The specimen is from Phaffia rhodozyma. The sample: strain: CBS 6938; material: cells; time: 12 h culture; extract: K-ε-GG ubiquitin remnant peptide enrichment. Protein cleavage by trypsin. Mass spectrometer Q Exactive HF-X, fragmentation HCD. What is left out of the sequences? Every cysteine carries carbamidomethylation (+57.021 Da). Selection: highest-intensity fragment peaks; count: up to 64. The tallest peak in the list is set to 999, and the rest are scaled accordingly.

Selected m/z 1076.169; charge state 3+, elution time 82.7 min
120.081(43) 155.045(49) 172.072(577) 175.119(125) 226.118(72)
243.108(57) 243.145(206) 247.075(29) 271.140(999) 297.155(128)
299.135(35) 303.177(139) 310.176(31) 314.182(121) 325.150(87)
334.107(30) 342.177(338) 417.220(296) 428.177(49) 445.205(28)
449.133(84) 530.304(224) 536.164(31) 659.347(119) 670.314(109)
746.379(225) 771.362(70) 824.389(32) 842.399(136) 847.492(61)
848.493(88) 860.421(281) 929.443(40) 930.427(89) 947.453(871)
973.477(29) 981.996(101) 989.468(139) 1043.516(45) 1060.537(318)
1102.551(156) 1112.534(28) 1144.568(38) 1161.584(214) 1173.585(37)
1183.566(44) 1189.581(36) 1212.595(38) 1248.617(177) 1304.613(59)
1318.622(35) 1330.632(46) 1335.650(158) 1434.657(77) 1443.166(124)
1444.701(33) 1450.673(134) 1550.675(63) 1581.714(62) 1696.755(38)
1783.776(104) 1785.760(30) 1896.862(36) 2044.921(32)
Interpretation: GNVAPSNEK(gg)TAFLSDMDSSTLSNSELNQR
How sure: near certain, 99%
Molecular formula: C131H212N40O53S
Backbone bonds with an ion: 22 of 28
From protein: Proteins containing regions of low-complexity (A0A0F7SSA7)
Neutral mass: 3225.485 Da
Peak assignments: y1 at 175.119; y2 at 303.177; y3 at 417.220; y4 at 530.304; y5 at 659.347; y6 at 746.379; y7 at 860.421; y8 at 947.453; y9 at 1060.537; y10 at 1161.584; y11 at 1248.617; y12 at 1335.650; y13 at 1450.673; y14 at 1581.714; y15 at 1696.755; y16 at 1783.776; y17 at 1896.862; y25++ at 1443.166; b2 at 172.072; b3 at 271.140; b4 at 342.177; b10 at 1112.534; b11 at 1183.566; b12 at 1330.632; y8-H2O at 929.443; y8-NH3 at 930.427; y9-NH3 at 1043.516; y10-NH3 at 1144.568; y12-NH3 at 1318.622; y25-NH3++ at 1434.657; b2-NH3 at 155.045; b4-NH3 at 325.150; a3 at 243.145; a4 at 314.182; internal-NQ at 243.108; internal-DM at 247.075; internal-PSN at 299.135; internal-SDM at 334.107; internal-PSNE at 428.177; internal-SDMD at 449.133; internal-PSNEK(gg) at 670.314; internal-PSNEK(gg)T at 771.362; immonium F at 120.081